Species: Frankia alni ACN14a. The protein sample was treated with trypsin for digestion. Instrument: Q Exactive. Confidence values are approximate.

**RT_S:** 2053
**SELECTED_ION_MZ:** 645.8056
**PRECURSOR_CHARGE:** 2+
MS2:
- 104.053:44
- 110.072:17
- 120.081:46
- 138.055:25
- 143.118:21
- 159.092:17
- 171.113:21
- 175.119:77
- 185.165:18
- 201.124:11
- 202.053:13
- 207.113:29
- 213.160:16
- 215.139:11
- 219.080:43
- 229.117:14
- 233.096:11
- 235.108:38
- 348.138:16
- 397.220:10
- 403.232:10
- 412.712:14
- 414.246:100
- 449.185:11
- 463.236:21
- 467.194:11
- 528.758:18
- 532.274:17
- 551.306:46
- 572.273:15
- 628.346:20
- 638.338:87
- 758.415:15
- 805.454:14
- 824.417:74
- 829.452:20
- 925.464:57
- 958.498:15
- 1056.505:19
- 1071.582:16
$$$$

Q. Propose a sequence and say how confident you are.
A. FSMTWSHPAAR, very strong

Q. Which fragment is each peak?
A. {"104.053": "imm(M)", "110.072": "imm(H)", "120.081": "imm(F)", "159.092": "imm(W)", "175.119": "y1", "207.113": "a2", "219.080": "internal SM", "233.096": "internal MT", "235.108": "b2", "348.138": "b3-H2O", "397.220": "y4-NH3", "412.712": "y7 2+", "414.246": "y4", "449.185": "b4-H2O", "463.236": "y8 2+", "467.194": "b4", "528.758": "y9 2+", "551.306": "y5", "572.273": "y10 2+", "638.338": "y6", "824.417": "y7", "925.464": "y8", "1056.505": "y9"}

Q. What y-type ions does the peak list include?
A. y1, y4, y5, y6, y7, y8, y9 and y10.

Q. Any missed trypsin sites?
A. None present.